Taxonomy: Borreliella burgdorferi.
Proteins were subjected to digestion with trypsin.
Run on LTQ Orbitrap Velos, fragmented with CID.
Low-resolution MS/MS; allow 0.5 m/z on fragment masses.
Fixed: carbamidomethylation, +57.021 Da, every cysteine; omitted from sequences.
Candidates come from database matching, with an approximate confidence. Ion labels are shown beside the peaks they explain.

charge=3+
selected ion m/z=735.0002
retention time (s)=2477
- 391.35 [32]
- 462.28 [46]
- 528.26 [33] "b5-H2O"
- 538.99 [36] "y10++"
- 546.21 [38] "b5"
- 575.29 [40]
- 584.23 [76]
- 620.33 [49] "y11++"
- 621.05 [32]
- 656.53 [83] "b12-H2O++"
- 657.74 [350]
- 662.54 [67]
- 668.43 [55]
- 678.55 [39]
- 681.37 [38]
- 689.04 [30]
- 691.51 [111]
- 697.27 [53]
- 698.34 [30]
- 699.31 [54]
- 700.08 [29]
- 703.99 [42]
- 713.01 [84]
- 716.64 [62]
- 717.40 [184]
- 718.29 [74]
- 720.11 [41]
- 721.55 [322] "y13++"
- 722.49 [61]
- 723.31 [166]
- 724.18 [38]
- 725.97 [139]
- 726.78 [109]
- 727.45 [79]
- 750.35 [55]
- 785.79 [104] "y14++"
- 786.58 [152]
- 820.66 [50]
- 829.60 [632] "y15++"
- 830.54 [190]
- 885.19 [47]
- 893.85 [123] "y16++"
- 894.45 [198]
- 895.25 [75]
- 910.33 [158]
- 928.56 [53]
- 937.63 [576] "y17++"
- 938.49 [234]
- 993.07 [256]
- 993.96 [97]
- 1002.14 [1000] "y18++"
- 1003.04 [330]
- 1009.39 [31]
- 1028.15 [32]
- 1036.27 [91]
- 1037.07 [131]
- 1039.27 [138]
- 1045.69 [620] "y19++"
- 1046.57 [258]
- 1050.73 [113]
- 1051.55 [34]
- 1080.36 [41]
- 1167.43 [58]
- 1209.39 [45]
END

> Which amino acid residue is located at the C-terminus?
Lysine (K)

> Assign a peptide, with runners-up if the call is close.
ISESESESDYSDSAEIKQAK - high, 99%

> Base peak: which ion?
At m/z 1002.14 the ion is y18++, which denotes the last 18 residues (ESESESDYSDSAEIKQAK), charge 2+.

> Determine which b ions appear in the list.
b5.

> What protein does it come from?
Outer surface protein D (ospD, Q44725), residues 167 to 186.